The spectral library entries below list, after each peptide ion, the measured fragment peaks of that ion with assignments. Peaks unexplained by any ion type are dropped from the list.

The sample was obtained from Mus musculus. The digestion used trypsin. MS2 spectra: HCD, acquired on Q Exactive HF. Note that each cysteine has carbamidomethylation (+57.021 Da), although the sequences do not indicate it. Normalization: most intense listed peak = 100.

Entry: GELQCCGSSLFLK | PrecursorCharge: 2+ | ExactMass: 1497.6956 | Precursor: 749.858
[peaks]
1182.531 / 7 y10-NH3,
1071.498 / 19 y9,
911.468 / 11 y8,
407.266 / 13 y3,
300.156 / 11 b3,
260.197 / 10 y2,
187.072 / 22 b2,
159.077 / 19 a2,
147.113 / 11 y1,
133.043 / 22 imm. C(cam),
130.087 / 100 y1-NH3,
129.103 / 50 y1-H2O,
120.081 / 74 imm. F
//
Probability correct: 99%